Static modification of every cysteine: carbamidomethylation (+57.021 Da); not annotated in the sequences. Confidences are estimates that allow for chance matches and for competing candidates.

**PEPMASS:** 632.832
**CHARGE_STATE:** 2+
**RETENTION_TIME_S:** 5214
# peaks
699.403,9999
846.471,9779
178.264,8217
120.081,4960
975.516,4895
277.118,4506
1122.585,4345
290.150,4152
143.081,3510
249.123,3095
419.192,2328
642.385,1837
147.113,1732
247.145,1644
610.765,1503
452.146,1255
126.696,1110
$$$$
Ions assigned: y1 +K (147.113), y6 (642.385), y7 +G (699.403), y8 +F (846.471), y9 +E (975.516), y10 +F (1122.585), b1 +(carb)-V (143.081), b2 +F (290.150), b3 +E (419.192), internal FE-CO (249.123), internal FE (277.118), imm. F (120.081)
Candidates:
- (carb)-VFEFGGPEVLK - 0.75
Measured neutral mass: 1263.649 Da

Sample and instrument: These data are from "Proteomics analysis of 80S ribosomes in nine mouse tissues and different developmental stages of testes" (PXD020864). In terms of species, the sample is from Mus musculus. Conditions of this sample: material: kidney; time: adult; extract: 80S ribosome (monosome) proteins. Digestion enzyme: trypsin. Note that the data were acquired on Orbitrap Fusion Lumos with HCD fragmentation.